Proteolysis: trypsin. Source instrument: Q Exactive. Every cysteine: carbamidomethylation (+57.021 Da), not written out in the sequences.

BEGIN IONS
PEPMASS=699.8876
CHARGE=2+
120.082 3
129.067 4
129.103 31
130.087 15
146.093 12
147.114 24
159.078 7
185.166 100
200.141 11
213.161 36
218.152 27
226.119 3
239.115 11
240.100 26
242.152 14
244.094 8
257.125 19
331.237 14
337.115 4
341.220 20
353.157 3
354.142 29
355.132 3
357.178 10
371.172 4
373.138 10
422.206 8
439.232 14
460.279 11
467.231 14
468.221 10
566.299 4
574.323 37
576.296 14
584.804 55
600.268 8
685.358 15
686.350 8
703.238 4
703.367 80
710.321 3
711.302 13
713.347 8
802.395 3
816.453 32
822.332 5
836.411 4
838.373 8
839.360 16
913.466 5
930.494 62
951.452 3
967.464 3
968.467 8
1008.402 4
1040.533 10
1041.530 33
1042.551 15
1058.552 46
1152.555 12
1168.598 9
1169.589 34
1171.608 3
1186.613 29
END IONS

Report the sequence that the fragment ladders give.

The neutral mass of the precursor (m/z 699.8876, 2+) is 1397.761 Da.

Here is the y series, read from the C-terminus and starting from water plus a proton (19.018):
y1 147.114: +128.096 = K
y2 218.152: +71.038 = A
y3 331.237: +113.085 = L/I
y4 460.279: +129.042 = E
y5 574.323: +114.044 = N
y6 703.367: +129.044 = E
y7 816.453: +113.086 = L/I
y8 930.494: +114.041 = N
y9 1058.552: +128.058 = Q
y10 1186.613: +128.061 = Q
From: last y ion; to: whole peptide (MH+); difference: 212.15 = possibly L/I + V (order not shown)

b series, N-terminal end first, starting from the mass of a proton (1.007):
b2 213.161: +212.154 = possibly L/I + V (order not shown)
b3 341.220: +128.059 = Q

Partial sequence: <212.154>QQNLENELAK. L = Leu or Ile.

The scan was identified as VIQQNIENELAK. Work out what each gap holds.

Gap 212.154 -> VI (212.152)
Whole peptide: calculated 1397.751 Da, measured 1397.761.

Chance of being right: 0.99
Annotated peaks: 185.166 (a2), 703.367 (y6), 930.494 (y8), 584.804 (y10-H2O(2+)), 1058.552 (y9), 574.323 (y5), 213.161 (b2), 1169.589 (y10-NH3), 1041.530 (y9-NH3), 816.453 (y7), 129.103 (y1-H2O), 1186.613 (y10), 218.152 (y2), 147.114 (y1), 341.220 (b3), 257.125 (internal-QQ), 685.358 (y6-H2O), 130.087 (y1-NH3), 242.152 (internal-IQ), 331.237 (y3), 460.279 (y4), 200.141 (y2-H2O), 357.178 (internal-NIE), 373.138 (internal-ENE), 1168.598 (y10-H2O), 244.094 (internal-EN), 913.466 (y8-NH3), 566.299 (b5-NH3), 371.172 (internal-QQN)